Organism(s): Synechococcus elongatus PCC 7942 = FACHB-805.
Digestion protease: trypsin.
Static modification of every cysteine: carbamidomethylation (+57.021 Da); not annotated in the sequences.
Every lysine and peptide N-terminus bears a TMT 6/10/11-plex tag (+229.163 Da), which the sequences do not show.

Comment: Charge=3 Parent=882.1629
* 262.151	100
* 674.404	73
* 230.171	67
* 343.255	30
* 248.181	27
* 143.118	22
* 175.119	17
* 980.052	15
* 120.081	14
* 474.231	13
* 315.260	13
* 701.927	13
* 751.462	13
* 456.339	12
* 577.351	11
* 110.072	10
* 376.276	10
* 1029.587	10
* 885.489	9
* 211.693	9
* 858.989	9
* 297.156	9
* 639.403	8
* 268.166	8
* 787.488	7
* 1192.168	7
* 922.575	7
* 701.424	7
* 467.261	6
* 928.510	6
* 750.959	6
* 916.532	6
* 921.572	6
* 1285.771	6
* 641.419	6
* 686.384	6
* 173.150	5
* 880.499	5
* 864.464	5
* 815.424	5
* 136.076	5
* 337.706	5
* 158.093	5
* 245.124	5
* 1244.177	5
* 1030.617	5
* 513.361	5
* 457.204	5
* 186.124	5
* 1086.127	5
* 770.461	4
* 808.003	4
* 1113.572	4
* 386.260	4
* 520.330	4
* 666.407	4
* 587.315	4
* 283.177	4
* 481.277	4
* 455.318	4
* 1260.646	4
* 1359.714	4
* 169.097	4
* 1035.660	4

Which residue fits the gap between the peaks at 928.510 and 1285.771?
Gap: 357.261 | Match: lysine (K) with a TMT 6/10/11-plex tag | Residue mass: 357.258

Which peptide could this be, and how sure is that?
LLGQEDNNFVKLEVIPDSR
Conf.: 99%
Not ruled out: n/a

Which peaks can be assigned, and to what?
{"120.081": "imm F", "158.093": "y1-NH3", "175.119": "y1", "230.171": "whole tag", "245.124": "y2-NH3", "262.151": "y2", "315.260": "a1", "343.255": "b1", "456.339": "b2", "457.204": "y4-NH3", "474.231": "y4", "513.361": "b3", "587.315": "y5", "641.419": "b4", "686.384": "y6", "770.461": "b5", "815.424": "y7", "858.989": "b11^2+", "880.499": "y13^2+", "885.489": "b6", "928.510": "y8", "980.052": "b13^2+", "1029.587": "b14^2+", "1086.127": "b15^2+", "1113.572": "b8", "1192.168": "b17^2+", "1260.646": "b9", "1285.771": "y9", "1359.714": "b10"}

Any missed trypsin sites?
Missed sites: 1, after K11.

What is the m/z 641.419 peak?
Peak m/z 641.419 -> b4: the first 4 residues (LLGQ), charge 1+.